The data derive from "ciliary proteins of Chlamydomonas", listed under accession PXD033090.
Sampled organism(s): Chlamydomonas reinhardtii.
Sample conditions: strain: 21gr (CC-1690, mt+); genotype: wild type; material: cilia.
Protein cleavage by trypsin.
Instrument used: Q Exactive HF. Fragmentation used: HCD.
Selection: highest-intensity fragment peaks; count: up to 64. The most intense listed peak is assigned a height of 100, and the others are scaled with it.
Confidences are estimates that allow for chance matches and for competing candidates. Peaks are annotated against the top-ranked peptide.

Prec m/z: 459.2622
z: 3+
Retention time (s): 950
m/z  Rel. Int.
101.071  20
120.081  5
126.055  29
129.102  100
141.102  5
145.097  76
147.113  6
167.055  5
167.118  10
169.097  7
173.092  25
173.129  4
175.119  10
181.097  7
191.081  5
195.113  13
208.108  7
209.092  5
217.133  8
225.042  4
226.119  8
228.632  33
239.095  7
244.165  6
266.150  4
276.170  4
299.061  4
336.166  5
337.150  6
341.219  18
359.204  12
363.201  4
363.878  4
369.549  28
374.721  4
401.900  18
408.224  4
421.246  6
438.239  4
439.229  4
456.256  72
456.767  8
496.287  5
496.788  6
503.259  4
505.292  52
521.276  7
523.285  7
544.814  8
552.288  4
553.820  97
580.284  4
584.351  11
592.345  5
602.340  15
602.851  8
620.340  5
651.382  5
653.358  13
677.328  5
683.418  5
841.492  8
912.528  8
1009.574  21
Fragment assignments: 141.102 [int AP-CO], 145.097 [a2], 167.118 [int PP-CO], 169.097 [int AP], 173.092 [b2], 175.119 [y1], 195.113 [int PP], 226.119 [int PAG], 228.632 [y4++], 266.150 [int APP], 359.204 [y3], 363.201 [int APPP], 369.549 [y11+++], 401.900 [y12+++], 421.246 [y8++], 439.229 [y4-NH3], 456.256 [y4], 456.767 [y9++], 496.287 [y10-H2O++], 496.788 [y10-H2O++ M+1], 505.292 [y10++], 521.276 [int PPPAGT], 523.285 [int PPAGTV], 544.814 [y11-H2O++], 553.820 [y11++], 584.351 [y5], 602.340 [y12++], 683.418 [y6], 841.492 [y8], 912.528 [y9], 1009.574 [y10]
Sequence: TAPPPAGTVKPPSR (99%)
PTMs: none; Chemical formula: C61H102N18O18; Error: +2.0 ppm; Cleavages seen: 10 of 13; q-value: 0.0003; Measured neutral mass: 1374.765 Da; Peptide ends: one end was not made by the enzyme; Stretches of unproven order: T1-A2, G7-T8, P12-S13